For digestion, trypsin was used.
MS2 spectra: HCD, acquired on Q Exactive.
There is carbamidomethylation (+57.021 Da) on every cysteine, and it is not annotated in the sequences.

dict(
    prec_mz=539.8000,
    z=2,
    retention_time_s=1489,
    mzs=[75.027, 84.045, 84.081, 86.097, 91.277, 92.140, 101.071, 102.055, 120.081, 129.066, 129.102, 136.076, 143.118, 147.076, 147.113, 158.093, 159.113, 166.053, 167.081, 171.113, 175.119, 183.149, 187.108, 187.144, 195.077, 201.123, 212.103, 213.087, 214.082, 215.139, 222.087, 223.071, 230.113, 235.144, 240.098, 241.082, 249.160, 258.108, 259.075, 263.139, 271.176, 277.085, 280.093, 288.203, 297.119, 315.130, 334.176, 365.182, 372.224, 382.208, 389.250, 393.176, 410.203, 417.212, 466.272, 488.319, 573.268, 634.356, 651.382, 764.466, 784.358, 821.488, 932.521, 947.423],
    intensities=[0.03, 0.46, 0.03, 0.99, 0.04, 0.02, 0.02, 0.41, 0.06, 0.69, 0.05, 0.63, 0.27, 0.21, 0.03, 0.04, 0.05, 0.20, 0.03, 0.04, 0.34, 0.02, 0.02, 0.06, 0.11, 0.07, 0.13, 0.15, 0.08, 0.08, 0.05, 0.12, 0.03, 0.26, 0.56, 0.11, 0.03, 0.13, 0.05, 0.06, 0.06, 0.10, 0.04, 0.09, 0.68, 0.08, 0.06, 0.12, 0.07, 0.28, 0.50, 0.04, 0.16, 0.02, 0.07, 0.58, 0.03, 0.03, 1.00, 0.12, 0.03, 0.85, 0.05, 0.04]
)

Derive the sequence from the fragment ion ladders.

The precursor, m/z 539.8000 with charge state 2+, has neutral mass 1077.585 Da.

From the C-terminus, the y series, with water plus one proton (19.018) as its origin:
y1 175.119: +156.101 = R
y2 288.203: +113.084 = L/I
y3 389.250: +101.047 = T
y4 488.319: +99.069 = V
y5 651.382: +163.063 = Y
y6 764.466: +113.084 = L/I
y7 821.488: +57.022 = G
Remaining mass between the last y ion and MH+: 257.10 = perhaps A + W, or E + Q (order unknown)

b series | from N-terminus | start H+ (1.007):
b2 258.108: +257.101 = perhaps A + W, or C(+57.02) + P, or E + Q (order unknown)
b3 315.130: +57.022 = G

These steps get as far as [257.101]GLYVTLR, leaving the gaps open. I and L are not distinguished.

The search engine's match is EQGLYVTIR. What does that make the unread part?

- EQ: calculated 257.101, observed 257.101
The whole peptide comes to 1077.582 Da, against 1077.585 measured.

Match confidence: high
What each peak is:
- 175.119: y1
- 288.203: y2
- 389.250: y3
- 488.319: y4
- 651.382: y5
- 764.466: y6
- 821.488: y7
- 258.108: b2
- 315.130: b3
- 158.093: y1-NH3
- 271.176: y2-NH3
- 372.224: y3-NH3
- 634.356: y5-NH3
- 932.521: y8-NH3
- 466.272: y8-H2O^2
- 240.098: b2-H2O
- 241.082: b2-NH3
- 297.119: b3-H2O
- 410.203: b4-H2O
- 573.268: b5-H2O
- 102.055: a1
- 230.113: a2
- 143.118: internal-GL-CO
- 171.113: internal-GL
- 187.144: internal-TI-CO
- 201.123: internal-VT
- 215.139: internal-TI
- 235.144: internal-YV-CO
- 263.139: internal-YV
- 334.176: internal-GLY
- 84.045: immonium E-H2O
- 86.097: immonium L/I
- 101.071: immonium Q
- 136.076: immonium Y